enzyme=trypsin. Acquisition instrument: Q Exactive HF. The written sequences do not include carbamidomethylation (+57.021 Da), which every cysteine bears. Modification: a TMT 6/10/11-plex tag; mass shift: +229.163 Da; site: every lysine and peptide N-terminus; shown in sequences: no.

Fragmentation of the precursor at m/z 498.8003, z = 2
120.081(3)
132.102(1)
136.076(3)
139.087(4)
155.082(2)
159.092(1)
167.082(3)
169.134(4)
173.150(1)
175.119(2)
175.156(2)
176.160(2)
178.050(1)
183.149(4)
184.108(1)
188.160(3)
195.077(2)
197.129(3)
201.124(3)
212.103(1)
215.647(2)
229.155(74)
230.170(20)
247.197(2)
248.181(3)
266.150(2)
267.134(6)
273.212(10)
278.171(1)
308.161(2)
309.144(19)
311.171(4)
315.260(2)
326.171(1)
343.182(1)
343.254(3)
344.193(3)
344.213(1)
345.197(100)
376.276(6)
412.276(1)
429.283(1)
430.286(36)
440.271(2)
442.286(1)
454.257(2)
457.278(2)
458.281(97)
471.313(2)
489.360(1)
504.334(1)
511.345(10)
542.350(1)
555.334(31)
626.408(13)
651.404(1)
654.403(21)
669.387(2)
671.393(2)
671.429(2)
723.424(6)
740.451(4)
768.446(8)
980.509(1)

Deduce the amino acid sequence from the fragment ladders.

Precursor: m/z 498.8003; charge: 2+; neutral mass: 995.586 Da.

b ions read from the N-terminal end; the starting point is a proton (1.007):
b1 345.197: +344.190 = D with the terminal +229.16
b2 458.281: +113.084 = L/I
b3 555.334: +97.053 = P
b4 654.403: +99.069 = V
b5 768.446: +114.043 = N
Last b ion to MH+ minus water: 210.14 = a mass that would fit L/I + P

Together the steps give DLPVN[210.14], with each open stretch written as its mass. Read L as L or I.

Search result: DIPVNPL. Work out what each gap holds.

PL weighs 210.137, for the gap of 210.14.
The peptide's calculated mass is 995.585 Da.

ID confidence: 0.98
Peak annotations: [(132.102, "y1"), (229.155, "y2"), (345.197, "b1"), (458.281, "b2"), (555.334, "b3"), (654.403, "b4"), (768.446, "b5"), (326.171, "y3-NH3"), (440.271, "b2-H2O"), (430.286, "a2"), (626.408, "a4"), (740.451, "a5"), (169.134, "internal PV-CO"), (184.108, "internal NP-CO"), (197.129, "internal PV"), (212.103, "internal NP"), (311.171, "internal PVN"), (230.170, "cleaved tag")]